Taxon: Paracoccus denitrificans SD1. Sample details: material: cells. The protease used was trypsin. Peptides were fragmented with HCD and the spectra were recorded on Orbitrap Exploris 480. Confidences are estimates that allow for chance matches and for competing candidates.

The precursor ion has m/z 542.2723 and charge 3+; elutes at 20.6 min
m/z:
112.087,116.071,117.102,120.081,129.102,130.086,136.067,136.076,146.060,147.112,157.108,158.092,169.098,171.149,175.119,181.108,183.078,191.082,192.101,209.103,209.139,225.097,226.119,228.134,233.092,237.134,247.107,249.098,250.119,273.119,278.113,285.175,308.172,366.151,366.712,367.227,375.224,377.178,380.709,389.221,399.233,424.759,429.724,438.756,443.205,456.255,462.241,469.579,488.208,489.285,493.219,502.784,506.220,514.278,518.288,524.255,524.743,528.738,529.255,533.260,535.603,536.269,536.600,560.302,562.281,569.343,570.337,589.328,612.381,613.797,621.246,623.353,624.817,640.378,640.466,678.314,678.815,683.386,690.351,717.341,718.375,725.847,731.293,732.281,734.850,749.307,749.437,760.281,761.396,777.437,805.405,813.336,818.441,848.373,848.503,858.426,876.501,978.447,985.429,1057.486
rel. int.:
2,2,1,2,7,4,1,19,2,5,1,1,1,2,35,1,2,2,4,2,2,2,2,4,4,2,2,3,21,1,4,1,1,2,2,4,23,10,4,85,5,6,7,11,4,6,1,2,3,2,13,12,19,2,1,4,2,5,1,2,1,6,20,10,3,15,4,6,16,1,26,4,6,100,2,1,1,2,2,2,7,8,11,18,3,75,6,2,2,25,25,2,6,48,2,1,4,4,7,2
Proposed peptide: RIEGIAHVQDESDR, probability 99%
Modified residues: none
Theoretical neutral mass: 1623.7965 Da
Precursor error: -0.9 ppm
Matched intensity: 75%
Cleavages seen: 12 of 13
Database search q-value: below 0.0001
Protein match: DNA gyrase subunit A (gyrA, A1B8T7)
Taxon: Paracoccus denitrificans
Measured neutral mass: 1623.795 Da
Residues whose order the peaks leave open: S12-D13
Annotation:
mz,ion
112.087,imm R-NH3
157.108,y(1)-H2O
158.092,y(1)-NH3
175.119,y(1)
181.108,internal AH-CO
209.103,internal AH
209.139,internal HV-CO
228.134,internal VQ
237.134,internal HV
273.119,y(2)-NH3
285.175,b(5) 2+
308.172,internal AHV
366.151,y(6)-H2O 2+
377.178,y(3)
380.709,b(7)-NH3 2+
389.221,b(7) 2+
399.233,b(3)
438.756,b(8) 2+
456.255,b(4)
488.208,y(4)-H2O
493.219,y(8) 2+
502.784,b(9) 2+
506.220,y(4)
528.738,y(9) 2+
536.269,p-H2O 3+
536.600,p-NH3 3+
560.302,b(10) 2+
569.343,b(5)
612.381,a(6)
613.797,y(11) 2+
621.246,y(5)
623.353,b(6)-NH3
624.817,b(11) 2+
640.378,b(6)
678.314,y(12) 2+
678.815,y(12) 2+ isotope
717.341,b(13)-NH3 2+
725.847,b(13) 2+
731.293,y(6)-H2O
732.281,y(6)-NH3
734.850,y(13) 2+
749.307,y(6)
749.437,a(7)
777.437,b(7)
848.373,y(7)
848.503,a(8)
876.501,b(8)
985.429,y(8)